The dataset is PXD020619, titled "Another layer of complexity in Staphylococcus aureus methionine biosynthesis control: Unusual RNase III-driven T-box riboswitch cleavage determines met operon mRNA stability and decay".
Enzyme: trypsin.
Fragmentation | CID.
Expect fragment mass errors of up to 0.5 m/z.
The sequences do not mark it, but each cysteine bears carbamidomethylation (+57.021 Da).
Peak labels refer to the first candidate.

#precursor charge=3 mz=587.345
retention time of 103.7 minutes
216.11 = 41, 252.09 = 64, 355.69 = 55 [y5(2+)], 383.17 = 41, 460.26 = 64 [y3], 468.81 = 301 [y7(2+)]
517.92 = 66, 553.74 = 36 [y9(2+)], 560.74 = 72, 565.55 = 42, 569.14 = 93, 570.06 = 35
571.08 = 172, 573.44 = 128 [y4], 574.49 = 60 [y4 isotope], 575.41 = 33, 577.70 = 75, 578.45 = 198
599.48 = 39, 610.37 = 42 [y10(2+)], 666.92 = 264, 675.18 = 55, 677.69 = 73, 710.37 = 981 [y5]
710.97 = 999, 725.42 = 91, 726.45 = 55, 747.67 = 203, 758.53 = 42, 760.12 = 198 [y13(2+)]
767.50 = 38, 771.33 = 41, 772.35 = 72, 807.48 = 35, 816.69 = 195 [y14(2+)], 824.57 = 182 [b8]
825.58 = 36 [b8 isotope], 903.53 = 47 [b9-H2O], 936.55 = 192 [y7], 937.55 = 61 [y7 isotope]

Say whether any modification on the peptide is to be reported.
No, nothing to report.

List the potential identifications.
#1 KLGIELGIPEHLVWR, probability 99%

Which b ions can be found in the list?
b8.

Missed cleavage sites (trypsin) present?
1 altogether: after K1.

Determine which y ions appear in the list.
y3, y4, y5, y7, y9, y10, y13 and y14.